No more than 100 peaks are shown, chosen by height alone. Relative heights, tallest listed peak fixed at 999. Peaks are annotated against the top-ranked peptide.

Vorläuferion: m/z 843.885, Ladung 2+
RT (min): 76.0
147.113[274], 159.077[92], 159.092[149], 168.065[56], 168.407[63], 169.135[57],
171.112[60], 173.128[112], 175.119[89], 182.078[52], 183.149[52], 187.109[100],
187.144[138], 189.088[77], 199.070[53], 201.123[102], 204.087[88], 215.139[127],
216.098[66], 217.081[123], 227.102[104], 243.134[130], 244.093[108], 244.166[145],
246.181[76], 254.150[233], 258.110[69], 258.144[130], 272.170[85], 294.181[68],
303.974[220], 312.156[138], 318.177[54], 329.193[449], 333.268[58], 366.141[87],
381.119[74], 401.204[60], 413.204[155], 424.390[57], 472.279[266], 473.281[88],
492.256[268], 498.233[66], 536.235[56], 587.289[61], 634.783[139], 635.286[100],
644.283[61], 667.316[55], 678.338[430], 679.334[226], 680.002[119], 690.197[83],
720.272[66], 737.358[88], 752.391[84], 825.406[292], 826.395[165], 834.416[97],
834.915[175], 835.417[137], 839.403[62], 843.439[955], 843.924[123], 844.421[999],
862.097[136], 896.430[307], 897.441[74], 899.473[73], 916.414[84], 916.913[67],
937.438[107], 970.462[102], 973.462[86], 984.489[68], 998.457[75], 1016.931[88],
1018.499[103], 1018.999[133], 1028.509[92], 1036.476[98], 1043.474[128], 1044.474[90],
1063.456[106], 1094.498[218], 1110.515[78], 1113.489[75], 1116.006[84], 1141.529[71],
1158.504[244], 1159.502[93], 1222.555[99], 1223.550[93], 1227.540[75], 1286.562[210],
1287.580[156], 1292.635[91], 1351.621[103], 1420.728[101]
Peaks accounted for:
mz,ion
175.119,y1+
272.170,y2+
329.193,y3+
492.256,y4+
678.338,y5+
825.406,y6+
896.430,y7+
1043.474,y8+
1158.504,y9+
1286.562,y10+
159.077,b2+
401.204,b4+
644.283,b6+
634.783,y10-H2O++
254.150,b3-H2O+
244.166,a3+
159.092,imm(W)
635.286,y10-H2O++ isotope
897.441,y7+ isotope
1044.474,y8+ isotope
1159.502,y9+ isotope
Leading candidate: ASLEQDM(ox)AFWYGPR, probability 0.99
Modifications: oxidation on M7
Elemental formula: C76H107N19O23S
Monoisotopic mass: 1685.7508 Da
Protein: Heme oxygenase 1 (HMOX1, Q5E9F2)
Protein positions: 88-101
Measured neutral mass: 1685.755 Da
Stretches of unproven order: A1-S2, L3-E4

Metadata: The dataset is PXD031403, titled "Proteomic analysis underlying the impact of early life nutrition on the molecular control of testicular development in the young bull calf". Species sampled: Bos taurus. Conditions of this sample: material: testes parenchyma. The digest was prepared with trypsin. Mass spectrometer: Q Exactive. Fragmentation method: HCD.